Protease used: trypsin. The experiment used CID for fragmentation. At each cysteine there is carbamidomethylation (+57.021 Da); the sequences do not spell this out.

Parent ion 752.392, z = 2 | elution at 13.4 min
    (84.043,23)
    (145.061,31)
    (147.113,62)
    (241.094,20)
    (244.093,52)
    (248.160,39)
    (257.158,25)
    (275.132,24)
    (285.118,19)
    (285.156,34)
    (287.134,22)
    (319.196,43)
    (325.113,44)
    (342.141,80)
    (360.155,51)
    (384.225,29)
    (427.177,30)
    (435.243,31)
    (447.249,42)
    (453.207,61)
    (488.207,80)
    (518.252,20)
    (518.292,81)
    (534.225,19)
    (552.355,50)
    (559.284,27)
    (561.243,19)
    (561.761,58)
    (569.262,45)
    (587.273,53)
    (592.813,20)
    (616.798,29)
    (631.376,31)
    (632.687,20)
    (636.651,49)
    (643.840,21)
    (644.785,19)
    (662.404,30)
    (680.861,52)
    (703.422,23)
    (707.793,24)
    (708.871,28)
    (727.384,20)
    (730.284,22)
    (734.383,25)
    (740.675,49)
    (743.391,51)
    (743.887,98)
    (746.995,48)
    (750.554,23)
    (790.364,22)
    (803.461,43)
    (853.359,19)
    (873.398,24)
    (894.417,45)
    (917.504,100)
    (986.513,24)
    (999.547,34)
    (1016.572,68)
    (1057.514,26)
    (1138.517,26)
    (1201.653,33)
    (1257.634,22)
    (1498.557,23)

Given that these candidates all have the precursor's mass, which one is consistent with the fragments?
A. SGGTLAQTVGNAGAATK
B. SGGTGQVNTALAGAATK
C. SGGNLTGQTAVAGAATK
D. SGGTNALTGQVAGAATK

SGGTGQVNTALAGAATK, option B. Ion types: b and y; matched: 9 for A, 17 for B, 10 for C and 11 for D.

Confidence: 99%
Marked peaks: 147.113 (y1), 248.160 (y2), 319.196 (y3), 447.249 (y5), 518.292 (y6), 631.376 (y7), 803.461 (y9), 917.504 (y10), 1016.572 (y11), 1201.653 (y13), 708.871 (y16(2+)), 145.061 (b2), 360.155 (b5), 488.207 (b6), 587.273 (b7), 873.398 (b10), 1057.514 (b12), 999.547 (y11-NH3), 592.813 (y13-NH3(2+)), 285.118 (b4-H2O), 342.141 (b5-H2O), 569.262 (b7-H2O), 559.284 (a7), 743.391 (precursor-H2O(2+)), 743.887 (precursor-NH3(2+)), 285.156 (int GQV), 287.134 (int TGQ), 84.043 (imm Q-NH3)